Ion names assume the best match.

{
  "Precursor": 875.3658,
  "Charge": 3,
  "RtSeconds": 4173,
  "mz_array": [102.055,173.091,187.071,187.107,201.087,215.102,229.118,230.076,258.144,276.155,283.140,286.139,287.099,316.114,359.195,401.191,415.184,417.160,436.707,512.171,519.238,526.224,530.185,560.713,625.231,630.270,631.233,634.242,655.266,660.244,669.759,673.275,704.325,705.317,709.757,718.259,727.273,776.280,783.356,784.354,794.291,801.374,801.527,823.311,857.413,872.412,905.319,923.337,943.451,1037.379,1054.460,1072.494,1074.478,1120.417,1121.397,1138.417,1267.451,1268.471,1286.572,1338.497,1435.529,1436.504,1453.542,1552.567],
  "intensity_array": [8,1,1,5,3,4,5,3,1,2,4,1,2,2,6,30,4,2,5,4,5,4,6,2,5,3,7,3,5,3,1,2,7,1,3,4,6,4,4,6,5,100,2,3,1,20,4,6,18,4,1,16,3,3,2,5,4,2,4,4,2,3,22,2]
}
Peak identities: 801.374 is y7, 401.191 is y7²⁺, 1453.542 is b15, 872.412 is y8, 943.451 is y9, 1072.494 is y10, 102.055 is Imm-E, 704.325 is y6, 631.233 is b8, 923.337 is b10, 784.354 is y7-NH3, 530.185 is b7, 794.291 is b9, 187.107 is int. DV-CO, 436.707 is y8²⁺, 1138.417 is b12, 519.238 is y4, 229.118 is int. VE, 655.266 is int. PGQNEE, 526.224 is int. PGQNE, 1037.379 is b11, 415.184 is int. EADV, 512.171 is b7-H2O, 905.319 is b10-H2O, 776.280 is b9-H2O, 215.102 is int. DV, 1286.572 is y12, 1267.451 is b13, 283.140 is int. PGQ, 1338.497 is b14, 783.356 is y7-H2O, 1120.417 is b12-H2O, 201.087 is int. EA, 1436.504 is b15-NH3, 630.270 is y5-NH3, 230.076 is b3, 1435.529 is b15-H2O, 316.114 is int. EAD, 276.155 is y2, 287.099 is b4, 417.160 is int. TEAD, 1121.397 is b12-NH3, 258.144 is y2-H2O, 173.091 is int. EA-CO, 187.071 is int. GE, 286.139 is int. ADV, 1054.460 is y10-H2O
Sequences that fit: {"GGDGGGETYENTEADVEAAPGQNEEK": 0.99}
Modified residues: none
Elemental formula: C105H158N30O49
Calculated monoisotopic mass: 2623.0794 Da
Mass error: -1.5 ppm
Matched intensity: 88%
Bonds covered: 18 of 25
Stretches of unproven order: G1-D3, G5-E7, G21-Q22, N23-E24, E25-K26

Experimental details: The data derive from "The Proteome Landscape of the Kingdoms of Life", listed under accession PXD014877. The sample: organism: Gallus gallus; fraction: high-pH fraction 7. Protease: trypsin. Acquired on Q Exactive with HCD.